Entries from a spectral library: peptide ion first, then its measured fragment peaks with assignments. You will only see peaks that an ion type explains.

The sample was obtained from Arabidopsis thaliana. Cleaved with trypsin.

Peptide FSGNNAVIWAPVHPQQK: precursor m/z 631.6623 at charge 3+
    159.091 = 307 [W immonium]
    185.164 = 310 [int VI-CO]
    207.112 = 164 [a2]
    213.159 = 292 [int VI]
    226.118 = 63 [int PQ]
    230.127 = 30 [int WA-CO]
    235.106 = 112 [b2]
    258.122 = 30 [int WA]
    272.175 = 42 [int IW-CO]
    275.170 = 46 [y2]
    285.154 = 190 [int NAV]
    300.169 = 93 [int IW]
    334.186 = 74 [int PVH]
    354.174 = 72 [int PQQ]
    357.149 = 36 [int GNNA]
    405.224 = 66 [int APVH]
    417.231 = 188 [y7²⁺]
    452.751 = 95 [y8²⁺]
    482.266 = 30 [y4-H2O]
    500.280 = 712 [y4]
    503.184 = 39 [b5-NH3]
    520.210 = 37 [b5]
    545.789 = 39 [y9²⁺]
    574.227 = 39 [b6-NH3]
    602.331 = 44 [y10²⁺]
    637.338 = 152 [y5]
    673.288 = 72 [b7-NH3]
    690.319 = 31 [b7]
    833.456 = 999 [y7]
    904.492 = 444 [y8]
    1090.576 = 590 [y9]
    1203.654 = 325 [y10]
Posterior probability: 0.99

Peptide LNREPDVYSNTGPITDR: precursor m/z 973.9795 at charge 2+
    155.080 = 31 [int GP]
    158.092 = 40 [y1-NH3]
    175.118 = 593 [y1]
    213.086 = 34 [int PD]
    228.133 = 46 [b2]
    256.128 = 29 [int TGP]
    374.166 = 44 [y3-NH3]
    384.233 = 229 [b3]
    513.276 = 258 [b4]
    658.356 = 61 [y6]
    725.355 = 853 [b6]
    824.422 = 77 [b7]
    965.467 = 999 [parent-NH3²⁺]
    1123.524 = 90 [y10]
    1222.601 = 940 [y11]
    1346.622 = 54 [b12]
    1434.689 = 794 [y13]
    1772.841 = 854 [b16]
Posterior probability: 0.99

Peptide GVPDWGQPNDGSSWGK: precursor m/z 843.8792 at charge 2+
    159.092 = 91 [W immonium]
    204.134 = 84 [y2]
    213.087 = 157 [int PD]
    372.165 = 64 [int WGQ]
    399.167 = 102 [int PDW]
    456.187 = 57 [int PDWG]
    477.246 = 48 [y4]
    584.243 = 216 [int PDWGQ]
    621.298 = 129 [y6]
    659.786 = 51 [y12²⁺]
    736.322 = 46 [y7]
    757.329 = 120 [y14-NH3²⁺]
    765.833 = 993 [y14²⁺]
    947.422 = 999 [y9]
    1075.487 = 51 [y10]
    1132.497 = 314 [y11]
    1318.560 = 76 [y12]
Posterior probability: 0.99

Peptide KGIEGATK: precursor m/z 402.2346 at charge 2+
    143.118 = 30 [int GI-CO]
    147.113 = 188 [y1]
    155.082 = 22 [int AT-H2O]
    169.098 = 46 [b2-NH3]
    171.113 = 20 [int GI]
    173.092 = 25 [int AT]
    230.151 = 43 [y2-H2O]
    248.162 = 183 [y2]
    300.156 = 37 [int GIE]
    319.197 = 24 [y3]
    376.221 = 191 [y4]
    393.721 = 372 [parent-NH3²⁺]
    411.222 = 27 [b4-NH3]
    487.256 = 35 [y5-H2O]
    505.262 = 153 [y5]
    556.310 = 43 [b6]
    618.349 = 163 [y6]
    639.341 = 48 [b7-H2O]
    640.332 = 26 [b7-NH3]
    657.355 = 150 [b7]
    675.367 = 999 [y7]
Posterior probability: 0.99